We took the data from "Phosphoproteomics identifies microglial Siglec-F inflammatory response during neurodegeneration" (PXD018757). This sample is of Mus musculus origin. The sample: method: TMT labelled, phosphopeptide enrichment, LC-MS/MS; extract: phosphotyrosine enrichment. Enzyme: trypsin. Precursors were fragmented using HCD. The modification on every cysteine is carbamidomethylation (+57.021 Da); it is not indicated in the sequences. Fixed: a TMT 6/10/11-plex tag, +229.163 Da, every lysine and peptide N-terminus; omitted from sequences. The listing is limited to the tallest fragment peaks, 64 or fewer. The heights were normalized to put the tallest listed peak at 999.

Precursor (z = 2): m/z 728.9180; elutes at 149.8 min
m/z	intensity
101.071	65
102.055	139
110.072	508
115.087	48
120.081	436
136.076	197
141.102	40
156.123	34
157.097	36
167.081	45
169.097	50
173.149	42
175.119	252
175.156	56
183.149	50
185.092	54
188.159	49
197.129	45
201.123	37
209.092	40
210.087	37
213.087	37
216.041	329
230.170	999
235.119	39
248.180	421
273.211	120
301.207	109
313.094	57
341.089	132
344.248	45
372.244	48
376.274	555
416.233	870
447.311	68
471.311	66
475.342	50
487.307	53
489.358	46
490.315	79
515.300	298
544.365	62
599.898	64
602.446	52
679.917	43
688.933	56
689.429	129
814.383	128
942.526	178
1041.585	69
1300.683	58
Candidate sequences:
1. ADVPY[Phospho]ILK, almost certain, 99%
Mods: phosphorylation on Y5
Molecular formula: C60[13C]8H112N11[15N]2O19P
Error: +4.8 ppm
Cleavages seen: 6 of 7
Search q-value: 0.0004
Protein's organism: Mus musculus
Measured neutral mass: 1455.821 Da
Marked peaks:
ion	m/z
immonium Y	136.076
immonium Y(ph)	216.041
intact tag	230.170
a1	273.211
b1	301.207
y1	376.274
b2	416.233
a3	487.307
y2	489.358
b3	515.300
y3	602.446
precursor-H3PO4(2+)	679.917
y5	942.526
y6	1041.585